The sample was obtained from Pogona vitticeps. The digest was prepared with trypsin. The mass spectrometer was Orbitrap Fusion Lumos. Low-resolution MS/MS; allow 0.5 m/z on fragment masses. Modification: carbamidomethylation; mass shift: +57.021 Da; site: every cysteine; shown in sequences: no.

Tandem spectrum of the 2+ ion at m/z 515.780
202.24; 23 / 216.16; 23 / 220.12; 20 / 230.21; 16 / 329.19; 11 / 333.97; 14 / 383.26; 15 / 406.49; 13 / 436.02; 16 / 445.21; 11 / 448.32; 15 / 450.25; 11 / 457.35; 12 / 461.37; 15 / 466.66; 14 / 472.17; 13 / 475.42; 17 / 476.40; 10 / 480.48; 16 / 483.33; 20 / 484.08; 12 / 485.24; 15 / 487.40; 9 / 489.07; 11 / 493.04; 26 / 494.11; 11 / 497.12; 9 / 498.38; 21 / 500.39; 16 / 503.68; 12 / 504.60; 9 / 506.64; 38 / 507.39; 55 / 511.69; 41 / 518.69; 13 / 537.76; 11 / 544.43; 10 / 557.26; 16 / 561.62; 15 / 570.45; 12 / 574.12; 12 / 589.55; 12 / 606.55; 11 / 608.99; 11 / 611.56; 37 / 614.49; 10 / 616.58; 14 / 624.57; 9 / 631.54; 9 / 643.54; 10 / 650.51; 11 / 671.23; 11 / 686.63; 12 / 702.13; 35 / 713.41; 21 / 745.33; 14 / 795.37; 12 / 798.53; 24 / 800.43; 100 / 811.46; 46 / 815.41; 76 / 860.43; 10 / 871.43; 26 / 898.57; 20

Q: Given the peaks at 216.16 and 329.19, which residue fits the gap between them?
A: gap=113.03; residue=leucine or isoleucine (L/I); residue mass=113.08

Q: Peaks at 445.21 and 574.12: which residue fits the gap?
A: Gap of 128.91 observed, consistent with residue mass 129.04 for glutamate (E).

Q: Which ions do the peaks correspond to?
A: 220.12 (y2 +SN), 445.21 (y5 +GPA), 574.12 (y6 +E), 815.41 (y8 +LK), 216.16 (b2 +SK), 329.19 (b3 +L), 457.35 (b4 +K), 811.46 (b8), 898.57 (b9 +S), 557.26 (y6-NH3), 506.64 (prec-H2O++)

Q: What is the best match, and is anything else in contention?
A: SKLKEGPASN
Probability correct: 99%

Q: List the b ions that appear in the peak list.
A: b2, b3, b4, b8 and b9.

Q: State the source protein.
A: Cytosolic 5'-nucleotidase 1B (NT5C1B, A0ABM5GK62), residues 380 to 389.

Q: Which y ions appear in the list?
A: y2, y5, y6 and y8.